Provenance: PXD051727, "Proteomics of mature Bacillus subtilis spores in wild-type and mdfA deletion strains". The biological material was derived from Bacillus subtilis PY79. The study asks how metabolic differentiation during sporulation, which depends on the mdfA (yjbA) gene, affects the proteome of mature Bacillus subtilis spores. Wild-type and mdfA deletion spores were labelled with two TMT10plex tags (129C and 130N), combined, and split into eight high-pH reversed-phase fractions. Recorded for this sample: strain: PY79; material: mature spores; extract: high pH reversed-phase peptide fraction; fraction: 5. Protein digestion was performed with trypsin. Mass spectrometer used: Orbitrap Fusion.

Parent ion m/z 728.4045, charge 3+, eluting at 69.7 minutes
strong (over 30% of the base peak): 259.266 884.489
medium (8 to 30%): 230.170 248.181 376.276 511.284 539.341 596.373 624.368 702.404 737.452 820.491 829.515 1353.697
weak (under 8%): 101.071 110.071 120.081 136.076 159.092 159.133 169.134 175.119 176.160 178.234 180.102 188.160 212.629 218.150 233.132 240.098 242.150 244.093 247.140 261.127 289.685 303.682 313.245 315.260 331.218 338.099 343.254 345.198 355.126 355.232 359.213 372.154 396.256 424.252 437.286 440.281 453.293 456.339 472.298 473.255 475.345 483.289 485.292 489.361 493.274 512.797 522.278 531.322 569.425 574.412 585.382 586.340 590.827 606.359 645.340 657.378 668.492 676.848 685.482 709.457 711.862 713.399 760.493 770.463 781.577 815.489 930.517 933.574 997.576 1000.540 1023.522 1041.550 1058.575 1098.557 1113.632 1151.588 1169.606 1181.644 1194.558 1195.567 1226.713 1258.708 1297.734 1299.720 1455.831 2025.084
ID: [TMT6plex]-GHSILM[Oxidation]IQQDLYYK[TMT6plex] (confidence 0.99)
PTMs: a TMT 6/10/11-plex tag on the N-terminus, oxidation on M6 and a TMT 6/10/11-plex tag on K14
Chemical formula: C94[13C]8H161N21[15N]2O27S
Theoretical neutral mass: 2182.1862 Da
Share of listed intensity explained: 50%
Bonds covered: 12 of 13
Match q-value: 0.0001
Taxon: Bacillus subtilis
Order taken from the database: G1-H2
Marked peaks:
- 101.071: imm(Q)
- 110.071: imm(H)
- 136.076: imm(Y)
- 212.629: b2²⁺
- 230.170: whole tag
- 247.140: b3-H2O²⁺
- 303.682: b4-H2O²⁺
- 372.154: int QQD
- 376.276: y1
- 396.256: a2
- 424.252: b2
- 483.289: a3
- 493.274: b3-H2O
- 511.284: b3
- 539.341: y2
- 596.373: a4
- 606.359: b4-H2O
- 624.368: b4
- 702.404: y3
- 709.457: a5
- 737.452: b5
- 815.489: y4
- 820.491: b6-CH4SO
- 884.489: b6
- 930.517: y5
- 933.574: b7-CH4SO
- 997.576: b7
- 1041.550: y6-NH3
- 1058.575: y6
- 1169.606: y7-NH3
- 1299.720: y8